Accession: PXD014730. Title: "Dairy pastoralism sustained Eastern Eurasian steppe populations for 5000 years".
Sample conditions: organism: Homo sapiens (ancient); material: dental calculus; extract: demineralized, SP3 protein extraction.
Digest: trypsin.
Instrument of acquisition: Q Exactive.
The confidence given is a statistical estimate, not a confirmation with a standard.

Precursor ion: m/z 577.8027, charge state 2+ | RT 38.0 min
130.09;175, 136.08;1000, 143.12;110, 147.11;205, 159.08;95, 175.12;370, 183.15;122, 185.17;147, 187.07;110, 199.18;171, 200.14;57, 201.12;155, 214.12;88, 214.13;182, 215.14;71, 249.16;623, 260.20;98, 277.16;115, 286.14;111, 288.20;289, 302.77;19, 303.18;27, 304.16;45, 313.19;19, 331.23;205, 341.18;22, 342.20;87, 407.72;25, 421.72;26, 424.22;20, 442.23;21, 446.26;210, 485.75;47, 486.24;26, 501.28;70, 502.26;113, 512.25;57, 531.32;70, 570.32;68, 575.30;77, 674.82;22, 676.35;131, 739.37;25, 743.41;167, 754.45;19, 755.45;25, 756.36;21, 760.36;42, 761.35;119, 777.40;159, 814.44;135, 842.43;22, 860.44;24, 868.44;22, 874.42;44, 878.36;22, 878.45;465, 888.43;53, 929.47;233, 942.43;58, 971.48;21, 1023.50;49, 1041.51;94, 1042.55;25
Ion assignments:
m/z 147.11: y_1 +K
m/z 260.20: y_2 +L
m/z 331.23: y_3 +A
m/z 446.26: y_4 +D
m/z 575.30: y_5 +E
m/z 676.35: y_6 +T
m/z 777.40: y_7 +T
m/z 878.45: y_8 +T
m/z 1041.51: y_9 +Y
m/z 277.16: b_2 +LY
m/z 130.09: y_1-NH3
m/z 860.44: y_8-H2O
m/z 1023.50: y_9-H2O
m/z 512.25: y_9-H2O++
m/z 249.16: a_2
m/z 159.08: int DA-CO
m/z 187.07: int DA
m/z 136.08: imm. Y
Peptide matches:
1) LYTTTEDALK: 99%
Calculated mass: 1153.5867 Da
Intensity explained: 52%
Bond coverage: 9 of 9
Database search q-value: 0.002
Observed mass: 1153.591 Da